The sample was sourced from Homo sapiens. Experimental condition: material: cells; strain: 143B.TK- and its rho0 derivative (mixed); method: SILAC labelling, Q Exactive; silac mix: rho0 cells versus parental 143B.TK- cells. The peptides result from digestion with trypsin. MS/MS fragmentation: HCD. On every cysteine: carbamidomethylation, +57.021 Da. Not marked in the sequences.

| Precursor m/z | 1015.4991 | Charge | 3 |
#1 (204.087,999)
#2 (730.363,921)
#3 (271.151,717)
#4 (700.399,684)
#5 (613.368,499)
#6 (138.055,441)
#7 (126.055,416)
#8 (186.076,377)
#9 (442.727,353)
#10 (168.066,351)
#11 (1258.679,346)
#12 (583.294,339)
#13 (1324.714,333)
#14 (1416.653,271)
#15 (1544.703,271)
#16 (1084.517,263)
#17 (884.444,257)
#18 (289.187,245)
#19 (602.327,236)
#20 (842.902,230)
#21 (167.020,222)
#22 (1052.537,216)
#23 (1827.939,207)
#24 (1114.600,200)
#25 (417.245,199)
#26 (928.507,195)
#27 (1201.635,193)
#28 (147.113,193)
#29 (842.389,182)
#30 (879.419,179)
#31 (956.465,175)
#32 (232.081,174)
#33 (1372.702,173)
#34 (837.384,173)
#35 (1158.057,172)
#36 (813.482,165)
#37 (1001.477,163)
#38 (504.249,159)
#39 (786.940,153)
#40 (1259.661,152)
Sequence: [+43.0058]-ARPSQFPEQSSSAQQNGSVSDISPVQAAK
Certainty: high, 99%
Modifications: carbamylation on the N-terminus | Elemental formula: C126H202N40O48 | Monoisotopic mass: 3043.4595 Da | Precursor error: +5.2 ppm | Matched intensity: 48% | Bonds covered: 17 of 28 | Source protein: Kinesin-like protein KIF2A (KIF2A, O00139) | Residues: 118-146
Assignments:
#1 (204.087,999) none
#2 (730.363,921) b6
#3 (271.151,717) b2
#4 (700.399,684) y7
#5 (613.368,499) y6
#6 (138.055,441) none
#7 (126.055,416) none
#8 (186.076,377) none
#9 (442.727,353) none
#10 (168.066,351) none
#11 (1258.679,346) none
#12 (583.294,339) b5
#13 (1324.714,333) none
#14 (1416.653,271) b13
#15 (1544.703,271) b14
#16 (1084.517,263) b9
#17 (884.444,257) none
#18 (289.187,245) y3
#19 (602.327,236) none
#20 (842.902,230) none
#21 (167.020,222) none
#22 (1052.537,216) none
#23 (1827.939,207) none
#24 (1114.600,200) y11
#25 (417.245,199) y4
#26 (928.507,195) y9
#27 (1201.635,193) y12
#28 (147.113,193) y1
#29 (842.389,182) none
#30 (879.419,179) none
#31 (956.465,175) b8
#32 (232.081,174) none
#33 (1372.702,173) y14
#34 (837.384,173) none
#35 (1158.057,172) y23^2
#36 (813.482,165) y8
#37 (1001.477,163) none
#38 (504.249,159) none
#39 (786.940,153) none
#40 (1259.661,152) none